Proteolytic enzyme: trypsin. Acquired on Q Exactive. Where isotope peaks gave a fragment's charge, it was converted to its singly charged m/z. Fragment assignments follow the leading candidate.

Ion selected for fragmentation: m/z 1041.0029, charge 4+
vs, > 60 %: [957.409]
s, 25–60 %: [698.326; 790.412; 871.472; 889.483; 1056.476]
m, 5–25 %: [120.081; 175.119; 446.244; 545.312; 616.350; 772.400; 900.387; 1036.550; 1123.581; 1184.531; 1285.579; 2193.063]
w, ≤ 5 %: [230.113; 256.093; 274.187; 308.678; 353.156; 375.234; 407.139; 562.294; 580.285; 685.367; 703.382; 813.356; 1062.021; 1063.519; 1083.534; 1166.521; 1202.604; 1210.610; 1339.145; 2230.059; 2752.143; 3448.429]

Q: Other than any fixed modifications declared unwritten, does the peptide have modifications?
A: Yes. Present: a TMT 6/10/11-plex tag on the N-terminus and carbamidomethylation on C34.

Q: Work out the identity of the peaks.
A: 175.119 is y1 +R, 274.187 is y2 +V, 375.234 is y3 +T, 698.326 is y5 +C(cam)Y, 813.356 is y6 +D, 900.387 is y7 +S, 957.409 is y8 +G, 1056.476 is y9 +V, 1184.531 is y10 +Q, 1285.579 is y11 +T, 446.244 is b2 +(tmt)-SE, 545.312 is b3 +V, 616.350 is b4 +A, 703.382 is b5 +S, 790.412 is b6 +S, 889.483 is b7 +V, 1036.550 is b8 +F, 1123.581 is b9 +S, 1210.610 is b10 +S, 2193.063 is b20, 1166.521 is y10-H2O, 685.367 is b5-H2O, 772.400 is b6-H2O, 871.472 is b7-H2O, 230.113 is TQ internal, 353.156 is TNH internal, 120.081 is F immonium

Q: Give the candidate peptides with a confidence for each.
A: (tmt)-SEVASSVFSSSSTQGVTNHAPLSGESLTQVGSDC(cam)YTVR, probability 0.99

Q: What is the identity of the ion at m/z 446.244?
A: The ion at m/z 446.244 is b2, corresponding to the first 2 residues (SE), charge 1+.

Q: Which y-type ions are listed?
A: y1, y2, y3, y5, y6, y7, y8, y9, y10 and y11.

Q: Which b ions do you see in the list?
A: b2, b3, b4, b5, b6, b7, b8, b9, b10 and b20.

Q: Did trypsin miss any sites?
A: No, none.